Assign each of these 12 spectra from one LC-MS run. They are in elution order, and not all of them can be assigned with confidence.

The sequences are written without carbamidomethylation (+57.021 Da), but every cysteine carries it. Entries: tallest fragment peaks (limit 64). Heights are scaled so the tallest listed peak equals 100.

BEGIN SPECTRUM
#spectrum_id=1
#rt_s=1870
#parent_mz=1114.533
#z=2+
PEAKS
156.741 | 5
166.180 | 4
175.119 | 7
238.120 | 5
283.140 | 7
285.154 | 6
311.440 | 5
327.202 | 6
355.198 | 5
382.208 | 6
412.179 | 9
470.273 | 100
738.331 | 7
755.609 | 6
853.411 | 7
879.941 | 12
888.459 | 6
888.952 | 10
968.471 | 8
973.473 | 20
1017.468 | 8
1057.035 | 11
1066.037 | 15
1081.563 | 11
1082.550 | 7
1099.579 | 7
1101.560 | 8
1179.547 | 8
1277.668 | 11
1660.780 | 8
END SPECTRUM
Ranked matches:
1. VPSAPGQESPVPDTKST(ph)PPTR: medium
2. VPSAPGQESPVPDTKS(ph)TPPTR: very low
3. VPSAPGQESPVPDT(ph)KSTPPTR: very low
Precursor neutral mass: 2227.051 Da
Ion assignments (first sequence): y4 = 470.27, y10-H3PO4 = 1081.56, y12-H3PO4 = 1277.67, y10 = 1179.55, y6 = 738.33, y1 = 175.12, int PGQ = 283.14, b9 = 853.41, y17-H3PO4^2 = 888.46, a4 = 327.20, b4 = 355.20

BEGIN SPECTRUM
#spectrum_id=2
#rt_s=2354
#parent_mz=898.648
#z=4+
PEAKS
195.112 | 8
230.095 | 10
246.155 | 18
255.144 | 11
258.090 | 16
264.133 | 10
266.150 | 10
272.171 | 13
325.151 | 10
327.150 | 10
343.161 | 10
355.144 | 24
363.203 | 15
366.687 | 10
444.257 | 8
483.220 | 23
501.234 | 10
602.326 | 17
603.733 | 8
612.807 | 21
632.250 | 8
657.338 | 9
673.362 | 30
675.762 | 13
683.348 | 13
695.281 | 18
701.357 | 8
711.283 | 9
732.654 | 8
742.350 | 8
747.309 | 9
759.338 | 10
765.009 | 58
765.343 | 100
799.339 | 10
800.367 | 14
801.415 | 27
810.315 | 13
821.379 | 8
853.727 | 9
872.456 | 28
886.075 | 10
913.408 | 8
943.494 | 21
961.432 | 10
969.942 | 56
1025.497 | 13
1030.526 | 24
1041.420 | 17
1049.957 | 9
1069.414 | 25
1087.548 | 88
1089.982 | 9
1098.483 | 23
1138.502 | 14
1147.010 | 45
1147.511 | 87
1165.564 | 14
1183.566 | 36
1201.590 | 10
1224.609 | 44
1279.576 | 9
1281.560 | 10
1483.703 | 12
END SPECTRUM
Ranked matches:
1. GTPSGTPATS(ph)PPPAPPCPQDDCVHGSAAQASATAPR: medium
2. GTPSGTPAT(ph)SPPPAPPCPQDDCVHGSAAQASATAPR: very low
3. GTPSGT(ph)PATSPPPAPPCPQDDCVHGSAAQASATAPR: very low
Precursor neutral mass: 3590.563 Da
Ion assignments (first sequence): y22^3 isotope = 765.34, y12 = 1087.55, y22^2 isotope = 1147.51, y22^3 = 765.01, y19^2 = 969.94, y22^2 = 1147.01, y13 = 1224.61, y7 = 673.36, y9 = 872.46, y8 = 801.42, y11 = 1030.53, int PPC = 355.14, y21^2 = 1098.48, b6-H2O = 483.22, y10 = 943.49, y13^2 = 612.81, int PPCPQD = 695.28, y6 = 602.33, int PC = 258.09, int PPPA = 363.20, y22-NH3^2 = 1138.50, y2 = 272.17, y15 = 1483.70, y2-NH3 = 255.14, int PPA = 266.15, b4-H2O = 325.15, b14-H2O = 1281.56, b14-H3PO4 = 1201.59, int PC-CO = 230.10, y19-NH3^2 = 961.43, b4 = 343.16, b6 = 501.23, y20^2 = 1049.96, y25^2 = 1279.58, y15^2 = 742.35, y21^3 = 732.65, y4 = 444.26, int PP = 195.11

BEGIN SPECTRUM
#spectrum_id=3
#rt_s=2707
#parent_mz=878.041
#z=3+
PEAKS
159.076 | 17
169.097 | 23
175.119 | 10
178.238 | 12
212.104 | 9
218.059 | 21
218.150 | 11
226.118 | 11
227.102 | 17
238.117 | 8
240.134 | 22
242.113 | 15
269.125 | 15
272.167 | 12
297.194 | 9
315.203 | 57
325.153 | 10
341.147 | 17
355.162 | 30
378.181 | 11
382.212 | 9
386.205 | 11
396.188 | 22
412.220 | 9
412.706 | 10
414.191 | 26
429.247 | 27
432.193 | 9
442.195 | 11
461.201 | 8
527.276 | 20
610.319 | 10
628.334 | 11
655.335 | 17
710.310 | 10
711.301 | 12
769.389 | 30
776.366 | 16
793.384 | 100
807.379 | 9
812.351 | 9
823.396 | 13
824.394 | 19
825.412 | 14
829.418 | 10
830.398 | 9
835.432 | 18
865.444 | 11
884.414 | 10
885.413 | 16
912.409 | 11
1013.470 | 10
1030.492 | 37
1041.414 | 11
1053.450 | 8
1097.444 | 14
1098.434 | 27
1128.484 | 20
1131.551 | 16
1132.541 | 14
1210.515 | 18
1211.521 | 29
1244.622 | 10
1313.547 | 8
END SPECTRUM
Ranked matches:
1. SALPAADS(ph)PGNLEDSDQDGGPENPAK: low
2. SALPAADSPGNLEDS(ph)DQDGGPENPAK: very low
Precursor neutral mass: 2631.101 Da
Ion assignments (first sequence): y3 = 315.20, y8 = 769.39, y4 = 429.25, y6 = 655.34, b2 = 159.08, y2 = 218.15, y9 = 884.41, y4-NH3 = 412.22, y3-H2O = 297.19

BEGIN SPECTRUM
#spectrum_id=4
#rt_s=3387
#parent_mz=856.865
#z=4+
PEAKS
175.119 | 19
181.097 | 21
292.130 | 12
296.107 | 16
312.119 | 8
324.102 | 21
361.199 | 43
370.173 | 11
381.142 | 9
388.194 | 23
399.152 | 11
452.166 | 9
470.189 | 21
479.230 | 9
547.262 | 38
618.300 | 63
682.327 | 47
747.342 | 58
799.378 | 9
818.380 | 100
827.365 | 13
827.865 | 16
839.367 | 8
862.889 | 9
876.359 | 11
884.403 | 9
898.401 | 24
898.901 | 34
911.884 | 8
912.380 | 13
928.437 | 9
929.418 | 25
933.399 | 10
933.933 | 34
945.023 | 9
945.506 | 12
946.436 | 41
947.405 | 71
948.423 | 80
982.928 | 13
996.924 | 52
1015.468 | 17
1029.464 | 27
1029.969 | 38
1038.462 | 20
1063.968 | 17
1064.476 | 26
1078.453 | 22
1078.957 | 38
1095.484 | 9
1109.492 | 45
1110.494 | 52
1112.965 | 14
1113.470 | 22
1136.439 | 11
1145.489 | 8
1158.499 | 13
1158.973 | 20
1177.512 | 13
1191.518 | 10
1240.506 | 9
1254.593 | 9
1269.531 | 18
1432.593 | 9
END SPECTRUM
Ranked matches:
1. SGSRPQS(ph)PSGDAESRGDAAVYCYQAEAGEWR: fairly high
Mods: phosphorylation on S7
Formula: C138H207N44O55PS
Backbone bonds with an ion: 13 of 30
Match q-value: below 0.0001
Precursor neutral mass: 3423.431 Da
Order not fixed by the main ion series: S1-R4, P5-D11, A12-D17, A18-V20, G28-E29
Ion assignments: y7 = 818.38, y5 = 618.30, y6 = 747.34, y9 isotope = 1110.49, b20^2 = 996.92, b7-H3PO4 = 682.33, y9 = 1109.49, y2 = 361.20, y8 = 946.44, b21-H3PO4^2 isotope = 1029.97, y4 = 547.26, b21^2 isotope = 1078.96, b19-H3PO4^2 isotope = 898.90, b21-H3PO4^2 = 1029.46, y8-NH3 = 929.42, b19-H3PO4^2 = 898.40, b4 = 388.19, b21^2 = 1078.45, int YC = 324.10, b11-H3PO4 = 1038.46, y1 = 175.12, y10 = 1269.53, int YC-CO = 296.11, b17-H3PO4^2 isotope = 827.87, b17-H3PO4^2 = 827.37, int YQ = 292.13, b17^2 = 876.36, b11 = 1136.44, b18-H3PO4^2 = 862.89, y11 = 1432.59

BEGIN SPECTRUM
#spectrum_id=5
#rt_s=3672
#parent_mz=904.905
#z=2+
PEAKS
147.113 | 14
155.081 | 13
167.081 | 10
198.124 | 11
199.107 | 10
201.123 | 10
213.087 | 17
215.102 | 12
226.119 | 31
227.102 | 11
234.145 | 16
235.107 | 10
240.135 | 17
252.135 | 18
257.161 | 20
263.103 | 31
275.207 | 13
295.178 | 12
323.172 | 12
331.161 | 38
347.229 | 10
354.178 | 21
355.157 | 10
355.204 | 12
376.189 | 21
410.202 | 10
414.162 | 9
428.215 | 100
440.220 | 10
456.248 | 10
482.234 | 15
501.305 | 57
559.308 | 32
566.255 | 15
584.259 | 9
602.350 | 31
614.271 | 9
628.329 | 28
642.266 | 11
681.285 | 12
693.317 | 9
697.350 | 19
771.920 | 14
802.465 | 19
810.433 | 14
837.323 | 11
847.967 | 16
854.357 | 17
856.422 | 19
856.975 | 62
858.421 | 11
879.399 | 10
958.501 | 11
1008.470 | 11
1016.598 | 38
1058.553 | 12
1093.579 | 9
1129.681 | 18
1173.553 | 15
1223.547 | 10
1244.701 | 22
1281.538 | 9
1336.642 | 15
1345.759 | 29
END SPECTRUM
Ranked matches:
1. FDLYDVDSKS(ph)PDLSK: fairly high
2. FDLYDVDS(ph)KSPDLSK: very low
Mods: phosphorylation on S10
Formula: C77H118N17O31P
Backbone bonds with an ion: 6 of 14
Precursor neutral mass: 1807.795 Da
Order not fixed by the main ion series: F1-D2, Y4-S10, P11-D12
Ion assignments (first sequence): y5 = 559.31, b2 = 263.10, y6-H3PO4 = 628.33, b3 = 376.19, y2 = 234.15, y1 = 147.11, y3 = 347.23, a2 = 235.11

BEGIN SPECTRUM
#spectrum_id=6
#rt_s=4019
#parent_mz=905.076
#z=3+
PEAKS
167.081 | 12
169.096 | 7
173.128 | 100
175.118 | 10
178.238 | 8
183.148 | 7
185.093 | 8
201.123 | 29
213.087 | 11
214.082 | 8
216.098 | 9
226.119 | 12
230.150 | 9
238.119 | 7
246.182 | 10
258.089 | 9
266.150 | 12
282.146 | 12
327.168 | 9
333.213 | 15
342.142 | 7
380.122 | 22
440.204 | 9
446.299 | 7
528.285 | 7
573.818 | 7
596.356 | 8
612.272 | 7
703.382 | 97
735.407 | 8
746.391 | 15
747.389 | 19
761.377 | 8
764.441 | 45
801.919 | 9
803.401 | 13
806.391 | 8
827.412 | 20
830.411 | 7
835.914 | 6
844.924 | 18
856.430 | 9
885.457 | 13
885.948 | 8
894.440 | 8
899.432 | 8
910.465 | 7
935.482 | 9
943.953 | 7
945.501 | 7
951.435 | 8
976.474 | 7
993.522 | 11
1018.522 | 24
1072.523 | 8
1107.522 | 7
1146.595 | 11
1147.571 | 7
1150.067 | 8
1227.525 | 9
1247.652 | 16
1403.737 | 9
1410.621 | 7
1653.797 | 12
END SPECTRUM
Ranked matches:
1. SLS(ph)GSTNTVS(ph)SEGVTKDSIPCLSVK: very low
2. SLS(ph)GSTNTVSS(ph)EGVTKDSIPCLSVK: very low
3. SLSGS(ph)TNTVS(ph)SEGVTKDSIPCLSVK: very low
4. SLSGS(ph)TNTVSS(ph)EGVTKDSIPCLSVK: very low
Precursor neutral mass: 2712.206 Da
Ion assignments (first sequence): a2 = 173.13, y6 = 703.38, b2 = 201.12, y9 = 1018.52, y16-H3PO4^2 = 844.92, y11 = 1247.65, y3 = 333.21, y2 = 246.18, b4-H3PO4 = 327.17, int TK = 230.15, y13 = 1403.74, y15-NH3^2 = 801.92, int PC = 258.09, int TN = 216.10, y10^2 = 573.82, y4 = 446.30

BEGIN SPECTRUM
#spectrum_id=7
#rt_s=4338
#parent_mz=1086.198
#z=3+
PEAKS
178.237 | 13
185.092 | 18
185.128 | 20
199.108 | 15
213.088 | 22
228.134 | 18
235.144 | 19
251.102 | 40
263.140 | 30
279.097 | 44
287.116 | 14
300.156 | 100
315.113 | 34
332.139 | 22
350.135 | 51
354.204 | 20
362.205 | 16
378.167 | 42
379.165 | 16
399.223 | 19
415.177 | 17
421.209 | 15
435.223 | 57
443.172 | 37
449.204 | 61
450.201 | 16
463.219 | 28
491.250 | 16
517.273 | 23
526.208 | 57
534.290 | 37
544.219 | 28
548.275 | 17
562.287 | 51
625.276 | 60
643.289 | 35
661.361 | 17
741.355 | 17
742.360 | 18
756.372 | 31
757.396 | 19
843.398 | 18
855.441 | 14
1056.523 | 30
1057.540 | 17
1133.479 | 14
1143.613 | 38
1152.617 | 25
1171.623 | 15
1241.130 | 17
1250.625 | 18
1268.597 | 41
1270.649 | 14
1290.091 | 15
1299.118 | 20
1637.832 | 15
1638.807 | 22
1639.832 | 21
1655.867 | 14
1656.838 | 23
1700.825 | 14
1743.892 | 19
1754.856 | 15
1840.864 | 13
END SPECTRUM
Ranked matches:
1. LADYVVPGCQTVLSPTASEPDTTLTKTS(ph)PK: medium
2. LADYVVPGCQTVLSPTASEPDTTLT(ph)KTSPK: very low
3. LADYVVPGCQTVLSPTASEPDTTLTKT(ph)SPK: very low
Precursor neutral mass: 3255.572 Da
Ion assignments (first sequence): b3 = 300.16, int ADYV = 449.20, a4 = 435.22, int ADY = 350.14, b5 = 562.29, int DYV = 378.17, y11 = 1268.60, int PGCQ = 443.17, a5 = 534.29, int PGCQTV = 643.29, int PGC = 315.11, y9 = 1056.52, b4 = 463.22, int PGCQT = 544.22, b2 = 185.13, int LSPT = 399.22, y11-H2O = 1250.63, y6 = 741.36, b6 = 661.36, int YVV = 362.21, b17-H2O = 1754.86, y24-NH3^2 = 1290.09, y16-H3PO4 = 1655.87, y17 = 1840.86

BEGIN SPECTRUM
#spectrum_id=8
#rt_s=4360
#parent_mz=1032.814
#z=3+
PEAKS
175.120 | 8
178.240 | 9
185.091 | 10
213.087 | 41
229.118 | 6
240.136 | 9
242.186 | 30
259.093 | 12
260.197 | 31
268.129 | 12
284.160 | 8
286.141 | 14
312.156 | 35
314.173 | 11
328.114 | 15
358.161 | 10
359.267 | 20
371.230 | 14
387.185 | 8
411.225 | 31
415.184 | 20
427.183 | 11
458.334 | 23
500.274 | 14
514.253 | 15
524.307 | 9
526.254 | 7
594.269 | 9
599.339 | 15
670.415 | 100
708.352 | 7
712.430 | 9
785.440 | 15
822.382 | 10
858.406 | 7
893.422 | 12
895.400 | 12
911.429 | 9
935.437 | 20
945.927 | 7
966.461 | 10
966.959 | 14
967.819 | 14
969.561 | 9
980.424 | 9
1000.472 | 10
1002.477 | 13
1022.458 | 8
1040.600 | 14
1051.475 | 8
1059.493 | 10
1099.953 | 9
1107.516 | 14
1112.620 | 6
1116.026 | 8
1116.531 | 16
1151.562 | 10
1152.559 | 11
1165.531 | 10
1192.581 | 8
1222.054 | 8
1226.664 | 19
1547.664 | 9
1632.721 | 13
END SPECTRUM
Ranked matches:
1. IKEEVLS(ph)ES(ph)ETEAHQDAAALDPDVVIK: low
2. IKEEVLS(ph)ESET(ph)EAHQDAAALDPDVVIK: very low
3. IKEEVLSES(ph)ET(ph)EAHQDAAALDPDVVIK: very low
Precursor neutral mass: 3095.420 Da
Ion assignments (first sequence): y6 = 670.42, int PDV = 312.16, y2 = 260.20, int PDVV = 411.23, b2 = 242.19, y4 = 458.33, y3 = 359.27, y12 = 1226.66, b5 = 599.34, y7 = 785.44, int DPD = 328.11, y10 = 1040.60, b3 = 371.23, b4 = 500.27, int DPDV = 427.18, int DVV = 314.17, int EEV = 358.16, y9 = 969.56, int PDVVI = 524.31, b6 = 712.43, b19^2 = 1099.95, int KEE = 387.19

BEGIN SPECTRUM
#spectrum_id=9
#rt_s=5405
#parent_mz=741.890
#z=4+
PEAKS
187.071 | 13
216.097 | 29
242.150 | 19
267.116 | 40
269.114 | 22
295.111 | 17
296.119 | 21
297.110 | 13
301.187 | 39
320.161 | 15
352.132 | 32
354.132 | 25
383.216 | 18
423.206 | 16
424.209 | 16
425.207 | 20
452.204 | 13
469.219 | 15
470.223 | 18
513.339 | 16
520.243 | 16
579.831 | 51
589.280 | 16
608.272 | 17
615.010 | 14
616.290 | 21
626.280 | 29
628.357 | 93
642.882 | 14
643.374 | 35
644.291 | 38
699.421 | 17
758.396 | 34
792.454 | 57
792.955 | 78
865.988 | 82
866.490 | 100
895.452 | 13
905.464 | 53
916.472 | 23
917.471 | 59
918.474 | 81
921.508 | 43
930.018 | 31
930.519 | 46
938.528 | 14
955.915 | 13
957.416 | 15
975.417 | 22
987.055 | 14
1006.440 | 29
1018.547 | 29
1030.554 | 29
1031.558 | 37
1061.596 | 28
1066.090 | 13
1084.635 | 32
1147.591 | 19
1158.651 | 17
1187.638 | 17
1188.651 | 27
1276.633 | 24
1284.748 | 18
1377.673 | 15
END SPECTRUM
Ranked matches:
1. QLS(ph)PESLGTLQFGELSLGKEEKGPLVK: medium
2. QLSPES(ph)LGTLQFGELSLGKEEKGPLVK: very low
Precursor neutral mass: 2963.531 Da
Ion assignments (first sequence): y16^2 isotope = 866.49, y16^2 = 865.99, y15^2 isotope = 792.96, y15^2 = 792.45, y17^2 isotope = 930.52, y17-NH3^2 = 921.51, y10 = 1084.64, y17^2 = 930.02, b9-H2O = 975.42, b2 = 242.15, y12 = 1284.75, y13^2 = 699.42, y5 = 513.34, y12^2 = 642.88, b9-H3PO4 = 895.45

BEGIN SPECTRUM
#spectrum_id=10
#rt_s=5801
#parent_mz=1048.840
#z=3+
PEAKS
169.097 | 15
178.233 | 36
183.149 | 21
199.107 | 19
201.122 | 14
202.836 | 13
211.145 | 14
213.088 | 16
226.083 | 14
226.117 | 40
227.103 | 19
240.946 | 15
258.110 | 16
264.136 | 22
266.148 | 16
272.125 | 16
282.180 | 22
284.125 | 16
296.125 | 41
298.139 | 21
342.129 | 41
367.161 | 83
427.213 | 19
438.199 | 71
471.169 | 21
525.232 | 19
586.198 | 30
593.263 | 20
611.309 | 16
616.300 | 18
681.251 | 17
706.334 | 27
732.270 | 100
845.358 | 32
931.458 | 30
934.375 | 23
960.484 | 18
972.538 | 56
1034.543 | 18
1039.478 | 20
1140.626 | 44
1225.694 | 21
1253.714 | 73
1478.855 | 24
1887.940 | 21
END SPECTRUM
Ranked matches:
1. APLPPPLPEEVIPQPDSS(ph)LEILPEDEDGA: low
2. APLPPPLPEEVIPQPDS(ph)SLEILPEDEDGA: low
Precursor neutral mass: 3143.498 Da
Ion assignments (first sequence): y7 = 732.27, b12 = 1253.71, int PQPD = 438.20, b11 = 1140.63, int PED = 342.13, y8 = 845.36, int PEDED = 586.20, b14 = 1478.86, b3 = 282.18, int PEDE = 471.17, int PQPDS = 525.23, b2 = 169.10

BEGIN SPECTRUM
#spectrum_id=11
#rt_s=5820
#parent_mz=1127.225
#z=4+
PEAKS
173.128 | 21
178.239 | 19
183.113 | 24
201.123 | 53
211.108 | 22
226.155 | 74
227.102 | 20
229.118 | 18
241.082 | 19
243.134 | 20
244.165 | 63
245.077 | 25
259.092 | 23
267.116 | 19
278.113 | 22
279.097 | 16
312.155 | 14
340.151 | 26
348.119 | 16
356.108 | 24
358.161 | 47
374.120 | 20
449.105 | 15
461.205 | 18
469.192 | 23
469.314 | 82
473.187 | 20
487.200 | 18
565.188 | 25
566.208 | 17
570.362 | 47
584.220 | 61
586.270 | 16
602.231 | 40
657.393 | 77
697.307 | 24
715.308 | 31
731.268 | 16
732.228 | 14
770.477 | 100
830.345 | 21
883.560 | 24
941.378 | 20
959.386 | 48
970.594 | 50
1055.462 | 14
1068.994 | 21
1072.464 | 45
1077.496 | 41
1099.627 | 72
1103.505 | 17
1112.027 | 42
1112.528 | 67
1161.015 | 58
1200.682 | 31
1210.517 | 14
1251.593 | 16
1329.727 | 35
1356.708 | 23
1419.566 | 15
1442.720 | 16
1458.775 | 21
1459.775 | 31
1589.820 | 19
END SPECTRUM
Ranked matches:
1. EVEEDLDELYDSLEMYNPS(ph)DS(ph)GPEMEETESILSTPKPK: fairly high
Mods: phosphorylation on S19 and phosphorylation on S21
Formula: C185H287N41O81P2S2
Backbone bonds with an ion: 20 of 37
Precursor neutral mass: 4504.871 Da
Order not fixed by the main ion series: E1-V2, Y10-E24, P35-K36, P37-K38
Ion assignments: y7 = 770.48, y4 = 469.31, y6 = 657.39, y2-H2O = 226.16, y10 = 1099.63, y2 = 244.17, b5-H2O = 584.22, y21-H3PO4^2 = 1161.02, a2 = 201.12, y9 = 970.59, b8 = 959.39, b3 = 358.16, y5 = 570.36, b9 = 1072.46, b5 = 602.23, y12 = 1329.73, y11 = 1200.68, b6 = 715.31, y13 isotope = 1459.78, b3-H2O = 340.15, int ED = 245.08, int EED-H2O = 356.11, y8 = 883.56, b6-H2O = 697.31, int EE = 259.09, b4-H2O = 469.19, int YN = 278.11, b2-H2O = 211.11, y13 = 1458.78, b7 = 830.35, int EL = 243.13, b8-H2O = 941.38, int PE = 227.10, int EED = 374.12, int VEED = 473.19, int EE-H2O = 241.08, y14 = 1589.82, b2 = 229.12, b4 = 487.20, int SLEM = 461.21, int YD = 279.10

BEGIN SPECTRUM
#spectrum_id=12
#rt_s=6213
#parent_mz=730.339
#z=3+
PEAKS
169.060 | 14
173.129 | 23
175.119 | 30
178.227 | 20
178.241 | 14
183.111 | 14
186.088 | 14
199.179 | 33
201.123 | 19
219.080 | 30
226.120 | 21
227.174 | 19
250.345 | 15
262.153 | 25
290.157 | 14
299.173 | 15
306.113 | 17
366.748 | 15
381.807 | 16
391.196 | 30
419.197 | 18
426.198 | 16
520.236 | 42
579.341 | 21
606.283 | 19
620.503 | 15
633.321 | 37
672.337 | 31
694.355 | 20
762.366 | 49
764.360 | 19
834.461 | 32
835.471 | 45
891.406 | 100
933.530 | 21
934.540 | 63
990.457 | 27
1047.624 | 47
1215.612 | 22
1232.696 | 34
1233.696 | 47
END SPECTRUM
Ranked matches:
1. AM(ox)SIAS(ph)ILTNTVEELEESR: low
2. AM(ox)SIASILTNT(ph)VEELEESR: very low
3. AM(ox)SIASILT(ph)NTVEELEESR: very low
Precursor neutral mass: 2187.995 Da
Ion assignments (first sequence): y7 = 891.41, y6 = 762.37, y4 = 520.24, y5 = 633.32, b7-H3PO4 = 672.34, y1 = 175.12, y3 = 391.20, b2 = 219.08, y2 = 262.15, b4 = 419.20, b3 = 306.11

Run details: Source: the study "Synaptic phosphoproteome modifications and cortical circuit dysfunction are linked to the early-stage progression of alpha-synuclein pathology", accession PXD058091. The biological source of the sample is Mus musculus. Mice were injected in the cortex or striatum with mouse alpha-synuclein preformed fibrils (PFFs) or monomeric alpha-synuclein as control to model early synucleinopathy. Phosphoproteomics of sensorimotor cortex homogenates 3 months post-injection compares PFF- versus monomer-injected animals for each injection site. Conditions of this sample: strain: C57; material: sensorimotor cortex homogenate; treatment: alpha-synuclein preformed fibrils; time: 3 months post-injection; extract: phosphopeptide enrichment (PolyMAC). The sample was digested using trypsin. Instrument: Orbitrap Fusion Lumos, HCD.